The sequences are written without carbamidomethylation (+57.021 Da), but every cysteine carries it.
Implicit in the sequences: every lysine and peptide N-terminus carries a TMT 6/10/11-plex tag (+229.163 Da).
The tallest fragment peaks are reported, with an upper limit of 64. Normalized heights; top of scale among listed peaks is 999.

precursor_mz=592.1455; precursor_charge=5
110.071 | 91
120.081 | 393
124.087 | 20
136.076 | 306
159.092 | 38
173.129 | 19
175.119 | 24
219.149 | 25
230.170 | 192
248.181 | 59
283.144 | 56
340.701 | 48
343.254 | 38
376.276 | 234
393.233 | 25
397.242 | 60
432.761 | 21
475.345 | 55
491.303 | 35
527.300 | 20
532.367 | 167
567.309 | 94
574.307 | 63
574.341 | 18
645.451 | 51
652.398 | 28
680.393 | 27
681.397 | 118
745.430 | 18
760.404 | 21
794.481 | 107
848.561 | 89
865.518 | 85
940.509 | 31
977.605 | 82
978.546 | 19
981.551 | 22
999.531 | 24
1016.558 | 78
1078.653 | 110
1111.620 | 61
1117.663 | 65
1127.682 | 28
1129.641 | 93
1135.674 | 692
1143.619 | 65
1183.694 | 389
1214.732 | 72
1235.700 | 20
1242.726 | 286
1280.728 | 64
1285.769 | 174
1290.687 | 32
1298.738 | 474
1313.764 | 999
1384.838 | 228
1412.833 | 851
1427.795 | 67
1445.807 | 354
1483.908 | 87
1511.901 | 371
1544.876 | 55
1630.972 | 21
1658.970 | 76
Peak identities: 376.276 -> y1 +K, 491.303 -> y2 +D, 848.561 -> y3 +K, 977.605 -> y4 +E, 1078.653 -> y5 +T, 1135.674 -> y6 +G, 1298.738 -> y7 +Y, 1445.807 -> y8 +F, 1544.876 -> y9 +V, 343.254 -> b1 +I, 745.430 -> b5, 1016.558 -> b7 +RD, 1129.641 -> b8 +L, 1242.726 -> b9 +L, 1313.764 -> b10 +A, 1412.833 -> b11 +V, 1511.901 -> b12 +V, 1658.970 -> b13 +F, 1117.663 -> y6-H2O, 1280.728 -> y7-H2O, 1427.795 -> y8-H2O, 999.531 -> b7-NH3, 981.551 -> b16-H2O²⁺, 1214.732 -> a9, 1285.769 -> a10, 1384.838 -> a11, 1483.908 -> a12, 1630.972 -> a13, 120.081 -> imm(F), 136.076 -> imm(Y), 230.170 -> intact tag
Matches:
#1 IISSDRDLLAVVFYGTEKDK 99%
Modified residues: only the fixed ones | Monoisotopic mass: 2955.6890 Da | Error: +0.7 ppm | Bond coverage: 15 of 19 | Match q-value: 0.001 | Protein match: X-ray repair cross-complementing protein 6 (XRCC6, P12956) | Location: 75-94 | Measured neutral mass: 2955.691 Da | Residues whose order the peaks leave open: I2-D5, R6-D7

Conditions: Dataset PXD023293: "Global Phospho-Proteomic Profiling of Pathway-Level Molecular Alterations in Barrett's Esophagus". Sample origin: Homo sapiens. Pilot study mapping proteome and phosphoproteome changes in Barrett's esophagus lesions versus paired adjacent normal squamous tissue and biopsies from non-Barrett's patients. Two cohorts of ten biopsies each (discovery, deeply fractionated; validation, shallow) were TMT-multiplexed, with phosphopeptide enrichment. Sample conditions: material: esophageal biopsy; multiplexed: Barrett's esophagus, paired adjacent normal and non-Barrett's control biopsies. The peptides result from digestion with trypsin. Instrument used: Q Exactive HF-X. These are deconvoluted peaks, so an ion of higher charge, the precursor included, can appear at its 1+ m/z.